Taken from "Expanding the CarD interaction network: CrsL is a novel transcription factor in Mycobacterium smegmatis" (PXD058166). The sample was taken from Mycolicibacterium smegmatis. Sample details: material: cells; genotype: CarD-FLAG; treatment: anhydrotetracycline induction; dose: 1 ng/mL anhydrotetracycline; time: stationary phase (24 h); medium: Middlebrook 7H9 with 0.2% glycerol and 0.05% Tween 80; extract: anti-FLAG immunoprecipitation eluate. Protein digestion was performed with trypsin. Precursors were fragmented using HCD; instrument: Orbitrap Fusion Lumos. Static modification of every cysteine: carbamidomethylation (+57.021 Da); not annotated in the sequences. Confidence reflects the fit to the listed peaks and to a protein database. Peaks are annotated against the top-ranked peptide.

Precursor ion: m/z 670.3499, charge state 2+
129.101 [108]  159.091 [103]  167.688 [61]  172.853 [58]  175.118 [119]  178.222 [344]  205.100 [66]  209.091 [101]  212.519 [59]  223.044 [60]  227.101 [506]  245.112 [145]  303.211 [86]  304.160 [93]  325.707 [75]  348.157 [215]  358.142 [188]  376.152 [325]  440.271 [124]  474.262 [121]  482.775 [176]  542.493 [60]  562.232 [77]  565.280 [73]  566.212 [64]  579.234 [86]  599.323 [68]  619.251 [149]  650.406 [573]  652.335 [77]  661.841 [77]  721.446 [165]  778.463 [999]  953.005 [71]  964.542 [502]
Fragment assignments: imm. W = 159.09 | y1 = 175.12 | b2-H2O = 227.10 | b2 = 245.11 | y2 = 303.21 | y5^2+ = 325.71 | a3 = 348.16 | b3-H2O = 358.14 | b3 = 376.15 | y3 = 440.27 | y8-NH3^2+ = 474.26 | y8^2+ = 482.78 | b4 = 562.23 | b5 = 619.25 | y5 = 650.41 | y6 = 721.45 | y7 = 778.46 | y8 = 964.54
Best hit: (+42.01)-TTMWGAPIHKR (confident)
Modified residues: acetylation on the N-terminus
Elemental formula: C60H94N18O15S
Cleavages seen: 8 of 10
Protein match: Hexapeptide transferase family protein (MSMEI_1024, I7FB24)
Organism: Mycolicibacterium smegmatis
Precursor neutral mass: 1338.685 Da
Order not shown by the fragments: T1-T2, P7-I8